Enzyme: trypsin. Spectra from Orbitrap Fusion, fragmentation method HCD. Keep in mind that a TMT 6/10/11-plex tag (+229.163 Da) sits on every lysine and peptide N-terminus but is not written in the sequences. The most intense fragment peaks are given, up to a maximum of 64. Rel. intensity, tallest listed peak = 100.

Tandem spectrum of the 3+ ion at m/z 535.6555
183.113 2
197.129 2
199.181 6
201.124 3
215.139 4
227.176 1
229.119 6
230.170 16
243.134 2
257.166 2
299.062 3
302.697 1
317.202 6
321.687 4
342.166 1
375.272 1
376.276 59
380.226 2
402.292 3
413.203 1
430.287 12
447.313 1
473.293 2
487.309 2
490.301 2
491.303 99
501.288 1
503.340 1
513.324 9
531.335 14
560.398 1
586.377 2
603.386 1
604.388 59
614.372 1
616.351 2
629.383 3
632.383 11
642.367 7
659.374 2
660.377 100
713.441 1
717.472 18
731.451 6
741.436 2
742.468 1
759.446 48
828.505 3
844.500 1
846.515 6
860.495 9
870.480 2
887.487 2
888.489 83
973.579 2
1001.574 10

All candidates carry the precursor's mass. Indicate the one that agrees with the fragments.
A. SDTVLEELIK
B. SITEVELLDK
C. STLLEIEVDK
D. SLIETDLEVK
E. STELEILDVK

It is B, SITEVELLDK. b and y ion matches: 3 for A, 14 for B, 4 for C, 8 for D and 4 for E.

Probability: 99%
Ions assigned: 376.276: y1, 491.303: y2, 604.388: y3, 302.697: y3²⁺, 717.472: y4, 846.515: y5, 473.293: y6²⁺, 317.202: b1, 430.287: b2, 531.335: b3, 660.377: b4, 759.446: b5, 888.489: b6, 1001.574: b7, 586.377: y3-H2O, 828.505: y5-H2O, 513.324: b3-H2O, 642.367: b4-H2O, 741.436: b5-H2O, 870.480: b6-H2O, 402.292: a2, 503.340: a3, 632.383: a4, 731.451: a5, 860.495: a6, 973.579: a7, 197.129: IT-H2O internal, 199.181: LL-CO internal, 201.124: EV-CO internal, 215.139: IT internal, 227.176: LL internal, 229.119: EV internal, 243.134: EL internal, 230.170: whole tag